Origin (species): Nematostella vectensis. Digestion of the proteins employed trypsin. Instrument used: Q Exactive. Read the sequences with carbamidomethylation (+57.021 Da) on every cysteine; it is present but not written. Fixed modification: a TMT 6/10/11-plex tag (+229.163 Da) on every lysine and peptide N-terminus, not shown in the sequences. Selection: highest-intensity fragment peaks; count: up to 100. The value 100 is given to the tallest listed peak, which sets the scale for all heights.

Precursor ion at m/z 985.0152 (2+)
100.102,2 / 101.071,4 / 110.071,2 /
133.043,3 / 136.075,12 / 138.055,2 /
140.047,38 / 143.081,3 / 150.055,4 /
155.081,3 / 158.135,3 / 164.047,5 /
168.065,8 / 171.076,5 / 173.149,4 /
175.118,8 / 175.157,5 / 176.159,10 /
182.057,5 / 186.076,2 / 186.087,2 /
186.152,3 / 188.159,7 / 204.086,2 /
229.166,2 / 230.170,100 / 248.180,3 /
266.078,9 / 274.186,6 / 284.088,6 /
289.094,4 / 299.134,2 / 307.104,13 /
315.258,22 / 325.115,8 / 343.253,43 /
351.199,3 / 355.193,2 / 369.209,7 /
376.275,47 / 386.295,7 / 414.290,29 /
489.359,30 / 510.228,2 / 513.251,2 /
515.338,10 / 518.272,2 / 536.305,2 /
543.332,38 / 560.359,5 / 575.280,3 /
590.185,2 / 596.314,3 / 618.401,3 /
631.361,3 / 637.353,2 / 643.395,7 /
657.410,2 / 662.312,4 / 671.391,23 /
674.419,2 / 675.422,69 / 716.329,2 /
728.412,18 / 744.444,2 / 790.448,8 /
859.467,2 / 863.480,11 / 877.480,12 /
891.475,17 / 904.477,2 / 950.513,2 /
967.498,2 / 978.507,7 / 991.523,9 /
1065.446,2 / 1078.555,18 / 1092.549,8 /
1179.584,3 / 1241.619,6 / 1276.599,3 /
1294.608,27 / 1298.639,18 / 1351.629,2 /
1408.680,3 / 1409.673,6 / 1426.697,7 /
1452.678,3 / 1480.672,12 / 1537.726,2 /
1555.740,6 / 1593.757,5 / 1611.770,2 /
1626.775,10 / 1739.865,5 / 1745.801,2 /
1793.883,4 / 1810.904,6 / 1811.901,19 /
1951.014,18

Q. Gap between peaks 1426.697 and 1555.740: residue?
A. The step is 129.043; glutamate (E) has residue mass 129.043 and matches it.

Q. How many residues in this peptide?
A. 14 residues in total.

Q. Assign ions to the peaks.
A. 376.275 [y1 +K] | 489.359 [y2 +L] | 618.401 [y3 +E] | 675.422 [y4 +G] | 790.448 [y5 +D] | 877.480 [y6 +S] | 991.523 [y7 +N] | 1078.555 [y8 +S] | 1241.619 [y9 +Y] | 1298.639 [y10 +G] | 1426.697 [y11 +Q] | 1555.740 [y12 +E] | 1626.775 [y13 +A] | 343.253 [b1 +L] | 414.290 [b2 +A] | 543.332 [b3 +E] | 671.391 [b4 +Q] | 728.412 [b5 +G] | 891.475 [b6 +Y] | 978.507 [b7 +S] | 1092.549 [b8 +N] | 1179.584 [b9 +S] | 1294.608 [b10 +D] | 1351.629 [b11 +G] | 1480.672 [b12 +E] | 1593.757 [b13 +L] | 657.410 [y4-H2O] | 859.467 [y6-H2O] | 1408.680 [y11-H2O] | 1409.673 [y11-NH3] | 1537.726 [y12-H2O] | 1276.599 [b10-H2O] | 315.258 [a1] | 386.295 [a2] | 515.338 [a3] | 643.395 [a4] | 863.480 [a6] | 950.513 [a7] | 1452.678 [a12] | 186.087 [int QG] | 101.071 [immonium Q] | 136.075 [immonium Y] | 230.170 [intact tag]

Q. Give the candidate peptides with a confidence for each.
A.
  LAEQGYSNSDGELK - 99%